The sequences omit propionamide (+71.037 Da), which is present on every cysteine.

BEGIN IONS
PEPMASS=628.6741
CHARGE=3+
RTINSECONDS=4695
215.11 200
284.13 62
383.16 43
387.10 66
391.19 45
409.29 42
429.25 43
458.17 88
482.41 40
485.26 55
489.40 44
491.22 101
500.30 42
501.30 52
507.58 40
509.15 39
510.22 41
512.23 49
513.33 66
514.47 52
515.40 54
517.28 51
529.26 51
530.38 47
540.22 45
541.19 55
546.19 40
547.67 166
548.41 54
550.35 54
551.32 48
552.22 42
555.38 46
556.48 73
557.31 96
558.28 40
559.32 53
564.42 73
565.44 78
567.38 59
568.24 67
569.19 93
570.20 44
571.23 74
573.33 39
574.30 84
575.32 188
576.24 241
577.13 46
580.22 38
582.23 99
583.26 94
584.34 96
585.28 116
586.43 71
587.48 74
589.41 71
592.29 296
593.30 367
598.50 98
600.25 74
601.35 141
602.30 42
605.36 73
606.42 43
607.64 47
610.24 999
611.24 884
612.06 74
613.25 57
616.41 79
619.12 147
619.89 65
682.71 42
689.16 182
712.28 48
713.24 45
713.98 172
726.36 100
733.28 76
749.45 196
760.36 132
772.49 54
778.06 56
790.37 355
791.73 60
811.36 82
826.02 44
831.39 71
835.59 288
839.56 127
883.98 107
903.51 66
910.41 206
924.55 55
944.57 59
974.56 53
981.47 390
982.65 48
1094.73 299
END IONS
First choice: GILVEDVLAAIGQFAGDPV, probability 98%
Calculated mass: 1883.0040 Da; Bond coverage: 14 of 18; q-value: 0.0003; Precursor neutral mass: 1883.000 Da
Matched peaks: 981.47 [b10] | 790.37 [y8] | 1094.73 [b11] | 835.59 [b17++] | 576.24 [b12++] | 910.41 [b9] | 215.11 [y2] | 749.45 [b15++] | 713.98 [b14++] | 547.67 [b11++] | 839.56 [b8] | 883.98 [b18++] | 491.22 [b10++] | 726.36 [b7] | 458.17 [y5] | 733.28 [y7] | 605.36 [y6] | 903.51 [y9] | 387.10 [y4] | 284.13 [b3] | 974.56 [y10] | 512.23 [b5] | 982.65 [b10 M+1] | 383.16 [b4]

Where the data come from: Sample details: run type: fraction series; organism: Methanosaeta and Candidatus Velamenicoccus archaeovorus (enrichment culture); material: cells; medium: methanogenic medium with limonene as carbon source; fraction: gel slice 02. Proteins were digested with trypsin. Mass spectrometer LTQ Orbitrap Velos, fragmentation CID. The fragment scans are low resolution (about ±0.5 m/z).